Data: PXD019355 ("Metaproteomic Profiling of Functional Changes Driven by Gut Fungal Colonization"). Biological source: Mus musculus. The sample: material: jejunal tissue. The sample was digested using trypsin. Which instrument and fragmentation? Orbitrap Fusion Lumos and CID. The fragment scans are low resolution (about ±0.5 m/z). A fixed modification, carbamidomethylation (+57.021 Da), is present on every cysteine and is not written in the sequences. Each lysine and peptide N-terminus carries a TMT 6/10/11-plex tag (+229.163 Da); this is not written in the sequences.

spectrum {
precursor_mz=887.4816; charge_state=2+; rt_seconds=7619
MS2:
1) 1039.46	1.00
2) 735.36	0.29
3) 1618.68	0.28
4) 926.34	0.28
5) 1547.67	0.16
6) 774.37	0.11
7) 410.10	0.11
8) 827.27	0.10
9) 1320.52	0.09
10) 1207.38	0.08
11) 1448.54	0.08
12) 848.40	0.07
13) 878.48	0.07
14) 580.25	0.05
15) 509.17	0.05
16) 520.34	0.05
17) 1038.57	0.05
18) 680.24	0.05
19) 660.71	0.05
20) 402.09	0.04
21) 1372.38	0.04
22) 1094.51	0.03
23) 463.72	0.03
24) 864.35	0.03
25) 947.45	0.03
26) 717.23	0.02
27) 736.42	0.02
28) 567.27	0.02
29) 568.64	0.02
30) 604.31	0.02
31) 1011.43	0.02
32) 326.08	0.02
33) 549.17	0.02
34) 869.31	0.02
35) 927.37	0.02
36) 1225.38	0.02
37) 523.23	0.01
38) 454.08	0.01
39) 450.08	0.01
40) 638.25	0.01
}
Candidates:
1. GDFMFVIPALQVAH - 99%
Mods: only the fixed ones
Precursor error: -0.0 ppm
Intensity explained: 80%
Residues the ladder does not order: G1-D2, F3-M4
Assignments:
m/z 326.08: y3
m/z 402.09: b2
m/z 454.08: y4
m/z 567.27: y5
m/z 638.25: y6
m/z 680.24: b4
m/z 717.23: y7-H2O
m/z 735.36: y7
m/z 736.42: y7 M+1
m/z 827.27: b5
m/z 848.40: y8
m/z 878.48: precursor-H2O^2+
m/z 926.34: b6
m/z 927.37: b6 M+1
m/z 947.45: y9
m/z 1039.46: b7
m/z 1094.51: y10
m/z 1207.38: b9
m/z 1320.52: b10
m/z 1448.54: b11
m/z 1547.67: b12
m/z 1618.68: b13